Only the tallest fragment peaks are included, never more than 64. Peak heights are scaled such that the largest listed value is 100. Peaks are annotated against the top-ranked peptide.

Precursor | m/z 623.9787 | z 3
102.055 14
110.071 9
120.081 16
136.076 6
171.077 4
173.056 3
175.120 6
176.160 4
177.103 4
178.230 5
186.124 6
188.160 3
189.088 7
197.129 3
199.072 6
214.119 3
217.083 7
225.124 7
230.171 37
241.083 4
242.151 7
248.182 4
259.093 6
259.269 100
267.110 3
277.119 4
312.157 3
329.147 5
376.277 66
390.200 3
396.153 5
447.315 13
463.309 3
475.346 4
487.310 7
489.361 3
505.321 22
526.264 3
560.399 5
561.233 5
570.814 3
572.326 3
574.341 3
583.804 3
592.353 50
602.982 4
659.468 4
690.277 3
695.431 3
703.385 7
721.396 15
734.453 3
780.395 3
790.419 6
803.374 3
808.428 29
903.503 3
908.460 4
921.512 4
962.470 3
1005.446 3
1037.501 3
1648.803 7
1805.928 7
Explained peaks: 376.28: y1 | 505.32: y2 | 592.35: y3 | 721.40: y4 | 808.43: y5 | 921.51: y6 | 242.15: b2 | 487.31: y2-H2O | 574.34: y3-H2O | 703.39: y4-H2O | 790.42: y5-H2O | 903.50: y6-H2O | 225.12: b2-NH3 | 312.16: b3-NH3 | 526.26: b6-H2O | 189.09: int SE-CO | 199.07: int SE-H2O | 217.08: int SE | 241.08: int EE-H2O | 259.09: int EE | 277.12: int FE | 102.06: imm. E | 120.08: imm. F | 230.17: intact tag
Suggested sequence: LQSGTGFEELSESEK(tmt) (99%)
Modifications: a TMT 6/10/11-plex tag on K15; Theoretical neutral mass: 1868.9206 Da; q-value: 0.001; From protein: FMN-dependent NADH:quinone oxidoreductase 2 (azoR2, O32224); Residues: 63-77; Measured neutral mass: 1868.914 Da

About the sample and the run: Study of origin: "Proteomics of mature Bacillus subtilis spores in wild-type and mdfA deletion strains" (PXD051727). The biological material was derived from Bacillus subtilis PY79. The sample: strain: PY79; material: mature spores; extract: high pH reversed-phase peptide fraction; fraction: 1. enzyme=trypsin. The experiment used Orbitrap Fusion as its mass spectrometer.